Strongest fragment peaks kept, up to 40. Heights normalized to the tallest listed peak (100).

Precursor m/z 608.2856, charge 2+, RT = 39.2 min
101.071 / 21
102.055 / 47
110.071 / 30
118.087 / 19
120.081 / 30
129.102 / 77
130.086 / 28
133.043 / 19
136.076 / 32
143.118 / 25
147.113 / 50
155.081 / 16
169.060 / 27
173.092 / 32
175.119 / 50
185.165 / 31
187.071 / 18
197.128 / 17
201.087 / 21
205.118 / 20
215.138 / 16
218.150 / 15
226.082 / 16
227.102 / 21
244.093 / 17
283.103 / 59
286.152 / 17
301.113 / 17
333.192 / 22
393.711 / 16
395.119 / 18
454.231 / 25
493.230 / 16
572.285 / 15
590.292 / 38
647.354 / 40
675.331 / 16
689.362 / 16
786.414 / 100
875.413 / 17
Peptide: EGNEPVEQWK
Est. probability: 99%
Lower-ranked matches: none found
Mods: none; Matched intensity: 57%; Bonds covered: 7 of 9; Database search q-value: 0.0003; From protein: Spindlin-4 (SPIN4, Q56A73); Residues: 51-60; Species: Homo sapiens; Order not fixed by the main ion series: E1-G2, E7-Q8
Identified fragments:
  101.071 immonium Q
  102.055 a1
  129.102 y1-H2O
  130.086 y1-NH3
  147.113 y1
  169.060 b2-H2O
  187.071 b2
  197.128 int PV
  226.082 int NE-H2O
  227.102 int EP
  244.093 int NE
  283.103 b3-H2O
  301.113 b3
  333.192 y2
  393.711 y6++
  454.231 int PVEQ
  572.285 y4-H2O
  590.292 y4
  689.362 y5
  786.414 y6

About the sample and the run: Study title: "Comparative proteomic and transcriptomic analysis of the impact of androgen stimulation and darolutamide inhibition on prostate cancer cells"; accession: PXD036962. Taxon: Homo sapiens. Experimental condition: strain: VCaP; material: prostate cancer cell line. Proteolysis was carried out with trypsin. Which instrument and fragmentation? Q Exactive Plus and HCD.